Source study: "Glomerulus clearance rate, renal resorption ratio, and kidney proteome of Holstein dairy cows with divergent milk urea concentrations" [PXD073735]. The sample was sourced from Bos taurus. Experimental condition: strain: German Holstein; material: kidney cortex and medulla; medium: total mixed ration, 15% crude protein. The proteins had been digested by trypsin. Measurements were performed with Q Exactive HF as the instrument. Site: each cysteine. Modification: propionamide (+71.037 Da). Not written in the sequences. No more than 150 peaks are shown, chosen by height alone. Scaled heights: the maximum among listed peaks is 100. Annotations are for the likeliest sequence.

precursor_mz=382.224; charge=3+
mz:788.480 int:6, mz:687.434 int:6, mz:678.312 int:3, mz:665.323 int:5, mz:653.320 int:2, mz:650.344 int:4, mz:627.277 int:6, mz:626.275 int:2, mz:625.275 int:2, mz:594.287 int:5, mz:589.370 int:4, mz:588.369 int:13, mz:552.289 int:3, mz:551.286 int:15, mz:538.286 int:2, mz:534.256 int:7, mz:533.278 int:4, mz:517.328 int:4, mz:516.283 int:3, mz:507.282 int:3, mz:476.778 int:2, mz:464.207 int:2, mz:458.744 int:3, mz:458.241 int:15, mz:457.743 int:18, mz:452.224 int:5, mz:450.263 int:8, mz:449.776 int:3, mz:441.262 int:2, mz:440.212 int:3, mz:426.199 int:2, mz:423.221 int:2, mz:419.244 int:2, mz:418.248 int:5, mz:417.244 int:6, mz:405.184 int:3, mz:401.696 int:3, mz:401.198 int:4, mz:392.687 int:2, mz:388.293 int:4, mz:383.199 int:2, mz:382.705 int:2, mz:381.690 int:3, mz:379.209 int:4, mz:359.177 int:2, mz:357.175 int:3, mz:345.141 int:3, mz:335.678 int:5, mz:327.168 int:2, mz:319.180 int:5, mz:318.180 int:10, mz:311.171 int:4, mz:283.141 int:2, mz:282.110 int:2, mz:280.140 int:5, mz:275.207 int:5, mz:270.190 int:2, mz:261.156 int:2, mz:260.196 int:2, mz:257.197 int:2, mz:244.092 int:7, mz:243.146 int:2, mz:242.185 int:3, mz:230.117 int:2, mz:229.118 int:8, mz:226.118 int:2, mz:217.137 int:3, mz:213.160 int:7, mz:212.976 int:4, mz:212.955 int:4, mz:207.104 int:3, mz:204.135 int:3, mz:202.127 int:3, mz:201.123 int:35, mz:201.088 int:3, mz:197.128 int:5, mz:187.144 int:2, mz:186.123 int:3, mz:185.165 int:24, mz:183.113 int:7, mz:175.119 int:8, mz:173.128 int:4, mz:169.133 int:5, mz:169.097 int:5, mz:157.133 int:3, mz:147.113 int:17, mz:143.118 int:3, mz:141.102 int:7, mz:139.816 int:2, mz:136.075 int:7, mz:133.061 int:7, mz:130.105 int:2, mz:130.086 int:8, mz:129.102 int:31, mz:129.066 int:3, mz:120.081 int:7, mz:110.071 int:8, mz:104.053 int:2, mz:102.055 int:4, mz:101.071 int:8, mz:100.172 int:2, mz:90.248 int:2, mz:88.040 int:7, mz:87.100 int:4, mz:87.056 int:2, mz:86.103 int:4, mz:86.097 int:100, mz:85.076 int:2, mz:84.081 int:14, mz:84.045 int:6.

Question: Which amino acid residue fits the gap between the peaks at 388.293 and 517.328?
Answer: Gap 129.035: glutamate (E), residue mass 129.043.

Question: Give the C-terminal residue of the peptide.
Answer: Lysine [K].

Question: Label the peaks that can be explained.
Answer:
  84.045 imm E-H2O
  84.081 imm K-NH3
  86.097 imm L/I
  87.100 imm L/I 13C
  88.040 imm D
  101.071 imm Q
  102.055 imm E
  129.102 y1-H2O
  130.086 y1-NH3
  130.105 y1-H2O 13C
  147.113 y1
  201.123 a2
  202.127 a2 13C
  229.118 b2
  257.197 y2-H2O
  275.207 y2
  345.141 internal DQT
  357.175 b3
  388.293 y3
  440.212 b4-H2O
  449.776 y8-H2O++
  450.263 y8-NH3++
  507.282 y9-H2O++
  516.283 y9++
  517.328 y4
  588.369 y5
  589.370 y5 13C
  687.434 y6
  788.480 y7

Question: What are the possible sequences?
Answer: LDQTVAELKK (0.99)
Likely also present: AAHVMDVVGNK, 3+, precursor 380.87. Ions: y2 261.156, b3 280.140, b4 379.209, y4 417.244, b6 625.275